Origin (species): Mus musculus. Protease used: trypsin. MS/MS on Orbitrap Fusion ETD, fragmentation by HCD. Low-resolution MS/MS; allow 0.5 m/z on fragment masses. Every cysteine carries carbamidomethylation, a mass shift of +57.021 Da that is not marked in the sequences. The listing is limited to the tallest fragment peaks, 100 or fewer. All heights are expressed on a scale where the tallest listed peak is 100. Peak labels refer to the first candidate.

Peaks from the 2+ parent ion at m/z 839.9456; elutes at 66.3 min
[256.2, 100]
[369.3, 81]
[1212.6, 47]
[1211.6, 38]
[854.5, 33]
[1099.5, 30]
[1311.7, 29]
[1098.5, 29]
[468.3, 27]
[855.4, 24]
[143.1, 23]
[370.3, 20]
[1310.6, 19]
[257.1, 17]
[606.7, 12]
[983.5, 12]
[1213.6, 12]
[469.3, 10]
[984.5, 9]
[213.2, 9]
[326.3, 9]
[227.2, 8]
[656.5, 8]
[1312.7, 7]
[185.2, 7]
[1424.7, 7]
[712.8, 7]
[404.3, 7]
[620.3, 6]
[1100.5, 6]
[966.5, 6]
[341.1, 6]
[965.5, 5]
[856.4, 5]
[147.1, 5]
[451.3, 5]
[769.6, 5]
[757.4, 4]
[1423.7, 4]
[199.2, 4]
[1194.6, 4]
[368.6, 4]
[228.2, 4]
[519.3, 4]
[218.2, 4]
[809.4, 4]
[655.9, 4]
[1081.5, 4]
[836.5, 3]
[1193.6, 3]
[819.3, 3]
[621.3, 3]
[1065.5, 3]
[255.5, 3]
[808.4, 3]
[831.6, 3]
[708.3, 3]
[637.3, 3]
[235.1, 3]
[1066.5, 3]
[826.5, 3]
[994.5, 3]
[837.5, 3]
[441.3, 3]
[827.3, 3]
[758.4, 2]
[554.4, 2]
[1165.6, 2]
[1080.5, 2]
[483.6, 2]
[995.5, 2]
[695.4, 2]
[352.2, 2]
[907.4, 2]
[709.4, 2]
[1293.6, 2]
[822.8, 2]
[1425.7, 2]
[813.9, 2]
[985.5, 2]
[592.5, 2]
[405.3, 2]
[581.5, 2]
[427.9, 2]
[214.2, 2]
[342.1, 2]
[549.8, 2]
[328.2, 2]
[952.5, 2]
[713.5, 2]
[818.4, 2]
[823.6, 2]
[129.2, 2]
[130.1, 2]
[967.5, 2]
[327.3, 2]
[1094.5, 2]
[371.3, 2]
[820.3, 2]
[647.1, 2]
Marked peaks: 147.1 y(1), 218.2 y(2), 404.3 y(3), 519.3 y(4), 620.3 y(5), 757.4 y(6), 854.5 y(7), 983.5 y(8), 1098.5 y(9), 549.8 y(9)^2, 1211.6 y(10), 606.7 y(10)^2, 1310.6 y(11), 655.9 y(11)^2, 1423.7 y(12), 143.1 b(1), 256.2 b(2), 369.3 b(3), 468.3 b(4), 581.5 b(5), 836.5 y(7)-H2O, 965.5 y(8)-H2O, 966.5 y(8)-NH3, 1080.5 y(9)-H2O, 1081.5 y(9)-NH3, 1193.6 y(10)-H2O, 1194.6 y(10)-NH3, 1293.6 y(11)-NH3, 370.3 b(3) isotope, 405.3 y(3) isotope, 469.3 b(4) isotope, 621.3 y(5) isotope, 758.4 y(6) isotope, 967.5 y(8)-NH3 isotope, 984.5 y(8) isotope
Rank 1: (carb)-VLLVIDEPHTDWAK (90%)
PTMs: carbamylation on the N-terminus | Precursor mass error: +2.4 ppm | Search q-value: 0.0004 | Protein match: Synapsin-1 (Syn1, O88935) | Position in protein: 115-128 | Species: Mus musculus | Measured neutral mass: 1677.877 Da | Order taken from the database: none